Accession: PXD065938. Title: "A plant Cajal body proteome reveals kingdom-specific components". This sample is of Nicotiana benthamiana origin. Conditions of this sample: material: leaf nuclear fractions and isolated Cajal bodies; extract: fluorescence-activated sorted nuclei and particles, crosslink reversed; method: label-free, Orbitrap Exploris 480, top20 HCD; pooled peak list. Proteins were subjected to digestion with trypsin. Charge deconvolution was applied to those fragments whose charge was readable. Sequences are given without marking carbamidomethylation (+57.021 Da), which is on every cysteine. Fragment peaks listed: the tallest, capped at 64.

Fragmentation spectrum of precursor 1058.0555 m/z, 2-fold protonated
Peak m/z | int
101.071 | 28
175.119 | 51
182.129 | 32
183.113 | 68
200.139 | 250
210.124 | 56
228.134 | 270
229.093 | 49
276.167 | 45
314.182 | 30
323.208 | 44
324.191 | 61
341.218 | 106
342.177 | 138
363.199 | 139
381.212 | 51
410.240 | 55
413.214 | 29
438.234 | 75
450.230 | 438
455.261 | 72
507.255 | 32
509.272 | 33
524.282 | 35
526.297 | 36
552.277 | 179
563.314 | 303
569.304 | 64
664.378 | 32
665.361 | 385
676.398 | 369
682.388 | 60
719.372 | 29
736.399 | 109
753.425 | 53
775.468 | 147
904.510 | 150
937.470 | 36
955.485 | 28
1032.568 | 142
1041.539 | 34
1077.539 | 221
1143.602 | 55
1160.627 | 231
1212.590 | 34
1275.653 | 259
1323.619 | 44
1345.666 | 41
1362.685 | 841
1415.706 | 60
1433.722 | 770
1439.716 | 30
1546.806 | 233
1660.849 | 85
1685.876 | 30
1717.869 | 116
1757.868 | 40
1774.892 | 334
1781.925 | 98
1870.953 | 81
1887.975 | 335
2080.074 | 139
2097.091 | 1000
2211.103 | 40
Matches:
1. QVLGGNLASDQQEVLLSSTR [0.99]
Modifications: none
Elemental formula: C88H151N27O33
Matched intensity: 79%
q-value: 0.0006
Residues whose order the peaks leave open: Q1-V2
Ions assigned: a1 101.071, y1 175.119, a2 200.139, b2-H2O 210.124, b2 228.134, GGN internal 229.093, y2 276.167, b3-H2O 323.208, b3-NH3 324.191, b3 341.218, LGGN internal 342.177, y3 363.199, b4-NH3 381.212, b5-NH3 438.234, y4 450.230, b5 455.261, b6-NH3 552.277, y5 563.314, b6 569.304, b7-H2O 664.378, b7-NH3 665.361, y6 676.398, b7 682.388, b8-NH3 736.399, b8 753.425, y7 775.468, y8 904.510, b10-H2O 937.470, b10 955.485, y9 1032.568, y10-NH3 1143.602, y10 1160.627, y11 1275.653, b13-NH3 1323.619, y12-NH3 1345.666, y12 1362.685, y13-H2O 1415.706, y13 1433.722, b14 1439.716, y14 1546.806, y15 1660.849, y16 1717.869, y17-NH3 1757.868, y17 1774.892, y18-NH3 1870.953, y18 1887.975